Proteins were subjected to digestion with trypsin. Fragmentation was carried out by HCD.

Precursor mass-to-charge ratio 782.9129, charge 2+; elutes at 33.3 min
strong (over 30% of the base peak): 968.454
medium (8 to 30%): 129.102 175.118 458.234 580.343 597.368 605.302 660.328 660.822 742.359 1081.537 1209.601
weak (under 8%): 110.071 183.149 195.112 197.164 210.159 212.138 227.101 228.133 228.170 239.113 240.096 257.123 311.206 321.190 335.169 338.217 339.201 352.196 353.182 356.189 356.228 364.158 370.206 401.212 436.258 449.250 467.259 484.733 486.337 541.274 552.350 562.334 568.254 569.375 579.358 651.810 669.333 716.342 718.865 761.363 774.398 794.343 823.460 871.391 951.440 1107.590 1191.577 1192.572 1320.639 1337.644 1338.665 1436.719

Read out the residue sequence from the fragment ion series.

The 2+ precursor ion, m/z 782.9129, has neutral mass 1563.811 Da.

y series, reading in from the C-terminus, initial value water plus a proton (19.018):
y1 175.118: +156.100 = R
y3 401.212: +226.094 = maybe E + P; order not shown
y4 458.234: +57.022 = G
y5 605.302: +147.068 = F
y6 742.359: +137.057 = H
y8 968.454: +226.095 = maybe E + P; order not shown
y9 1081.537: +113.083 = L/I
y10 1209.601: +128.064 = Q
y11 1337.644: +128.043 = Q
y12 1436.719: +99.075 = V
Delta (MH+ - last y): 128.10 = K

b ions, from the N-terminus, starting at a proton (1.007):
b2 228.170: +227.163 = maybe K + V; order not shown
b3 356.228: +128.058 = Q
b5 597.368: +241.140 = maybe L/I + Q; order not shown
b7 823.460: +226.092 = maybe E + P; order not shown
b9 1107.590: +284.130 = maybe F + H; order not shown

Partial sequence: KVQQL<226.092>HFG<226.094>R. Each L may be isoleucine.

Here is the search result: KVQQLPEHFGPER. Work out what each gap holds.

The gap of 226.092 is PE, calculated 226.095.
The gap of 226.094 is PE, calculated 226.095.
The whole peptide comes to 1563.816 Da, against 1563.811 measured.

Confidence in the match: 0.99
Peak assignments:
* 968.454 = y8
* 660.822 = y11-17(2+)
* 742.359 = y6
* 1081.537 = y9
* 605.302 = y5
* 458.234 = y4
* 660.328 = y11-18(2+)
* 597.368 = b5
* 1209.601 = y10
* 580.343 = b5-17
* 175.118 = y1
* 257.123 = int(QQ)
* 370.206 = int(QQL)
* 774.398 = precursor-17(2+)
* 569.375 = a5
* 1192.572 = y10-17
* 338.217 = b3-18
* 1320.639 = y11-17
* 356.189 = int(VQQ)
* 467.259 = b4-17
* 484.733 = y8(2+)
* 228.133 = int(VQ)
* 718.865 = y12(2+)
* 401.212 = y3
* 1337.644 = y11
* 541.274 = y9(2+)
* 1107.590 = b9
* 1436.719 = y12
* 669.333 = y11(2+)
* 356.228 = b3
* 228.170 = b2
* 110.071 = imm(H)
* 210.159 = b2-18
* 823.460 = b7
* 1191.577 = y10-18
* 227.101 = int(PE)
* 579.358 = b5-18
* 339.201 = b3-17
* 364.158 = int(PEH)